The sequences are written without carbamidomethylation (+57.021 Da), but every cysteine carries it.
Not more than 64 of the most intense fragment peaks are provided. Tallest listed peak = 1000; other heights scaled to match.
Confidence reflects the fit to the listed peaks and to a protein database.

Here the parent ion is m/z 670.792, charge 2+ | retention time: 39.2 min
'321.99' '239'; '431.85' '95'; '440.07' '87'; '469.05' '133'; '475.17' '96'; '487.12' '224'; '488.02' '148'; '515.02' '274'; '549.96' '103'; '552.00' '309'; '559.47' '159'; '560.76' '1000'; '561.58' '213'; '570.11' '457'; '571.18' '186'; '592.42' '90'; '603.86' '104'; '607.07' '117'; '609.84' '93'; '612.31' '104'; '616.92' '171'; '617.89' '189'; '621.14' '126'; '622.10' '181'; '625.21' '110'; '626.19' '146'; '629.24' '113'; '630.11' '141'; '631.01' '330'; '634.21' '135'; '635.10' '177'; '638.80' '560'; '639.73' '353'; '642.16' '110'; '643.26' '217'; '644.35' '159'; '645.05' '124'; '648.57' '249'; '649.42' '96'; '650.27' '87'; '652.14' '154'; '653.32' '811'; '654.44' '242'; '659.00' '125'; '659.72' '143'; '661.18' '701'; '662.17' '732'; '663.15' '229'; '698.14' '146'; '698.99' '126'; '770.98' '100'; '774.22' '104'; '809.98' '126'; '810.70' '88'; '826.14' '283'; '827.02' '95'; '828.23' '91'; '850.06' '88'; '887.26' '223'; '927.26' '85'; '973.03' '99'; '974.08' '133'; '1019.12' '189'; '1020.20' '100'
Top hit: GYFM[Oxidation]QQTM[Oxidation]FR - secure, 99%
Share of listed intensity explained: 27%
Backbone bonds with an ion: 6 of 9
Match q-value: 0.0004
Measured neutral mass: 1339.569 Da
Order taken from the database: G1-Y2, F3-M4, F9-R10
Peak assignments: 321.99 y2+, 469.05 y3+, 570.11 y4+, 698.14 y5+, 826.14 y6+, 560.76 y8++, 515.02 b4+, 643.26 b5+, 1019.12 b8+, 487.12 a4+ or y7++, 571.18 y4+ M+1, 827.02 y6+ M+1, 1020.20 b8+ M+1

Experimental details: Digestion protease: trypsin. Fragmentation mode: CID. Fragment masses are of low resolution, good to about 0.5 m/z.